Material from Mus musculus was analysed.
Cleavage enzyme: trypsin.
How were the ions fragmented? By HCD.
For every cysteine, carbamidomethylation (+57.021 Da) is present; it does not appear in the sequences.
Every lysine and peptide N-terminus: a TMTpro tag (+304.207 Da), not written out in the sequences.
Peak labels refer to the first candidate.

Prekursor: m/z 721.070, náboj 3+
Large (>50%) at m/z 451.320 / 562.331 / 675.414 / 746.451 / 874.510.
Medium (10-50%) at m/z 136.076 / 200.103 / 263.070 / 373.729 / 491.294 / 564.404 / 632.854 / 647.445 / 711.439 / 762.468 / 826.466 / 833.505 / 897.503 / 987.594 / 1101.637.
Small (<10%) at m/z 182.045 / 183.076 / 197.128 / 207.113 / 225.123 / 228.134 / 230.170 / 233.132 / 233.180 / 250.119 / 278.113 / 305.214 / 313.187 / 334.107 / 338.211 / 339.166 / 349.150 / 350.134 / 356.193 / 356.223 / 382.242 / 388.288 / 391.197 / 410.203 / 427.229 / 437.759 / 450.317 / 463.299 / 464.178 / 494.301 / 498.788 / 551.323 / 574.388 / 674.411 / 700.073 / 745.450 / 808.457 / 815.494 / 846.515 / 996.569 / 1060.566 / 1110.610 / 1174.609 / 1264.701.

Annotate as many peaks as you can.
| m/z | ion |
|---|---|
| 451.320 | y(1)+ +K |
| 564.404 | y(2)+ +L |
| 711.439 | y(3)+ +M(ox) |
| 356.223 | y(3)++ |
| 826.466 | y(4)+ +D |
| 897.503 | y(5)+ +A |
| 1060.566 | y(6)+ +Y |
| 1174.609 | y(7)+ +N |
| 491.294 | b(1)+ +W |
| 562.331 | b(2)+ +A |
| 675.414 | b(3)+ +I |
| 746.451 | b(4)+ +A |
| 874.510 | b(5)+ +Q |
| 987.594 | b(6)+ +L |
| 1101.637 | b(7)+ +N |
| 1264.701 | b(8)+ +Y |
| 647.445 | y(3)-CH4SO+ |
| 762.468 | y(4)-CH4SO+ |
| 808.457 | y(4)-H2O+ |
| 833.505 | y(5)-CH4SO+ |
| 996.569 | y(6)-CH4SO+ |
| 1110.610 | y(7)-CH4SO+ |
| 463.299 | a(1)+ |
| 846.515 | a(5)+ |
| 200.103 | int(AQ) |
| 228.134 | int(LN) |
| 250.119 | int(NY-CO) |
| 263.070 | int(DM(ox)) |
| 278.113 | int(NY) |
| 313.187 | int(IAQ) |
| 334.107 | int(ADM(ox)) |
| 349.150 | int(NYA) |
| 350.134 | int(YAD) |
| 356.193 | int(QLN) |
| 391.197 | int(LNY) |
| 427.229 | int(AQLN) |
| 464.178 | int(NYAD) |
| 136.076 | immonium Y |
| 305.214 | whole tag |

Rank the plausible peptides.
WAIAQLNYADM(ox)LK (99%)

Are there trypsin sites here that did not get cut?
None were missed.

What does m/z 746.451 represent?
The ion at m/z 746.451 is b(4)+, corresponding to the first 4 residues (WAIA), charge 1+.

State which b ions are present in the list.
b1, b2, b3, b4, b5, b6, b7 and b8.

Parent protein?
Cytoplasmic dynein 1 heavy chain 1 (Dync1h1, Q9JHU4), residues 3393 to 3405.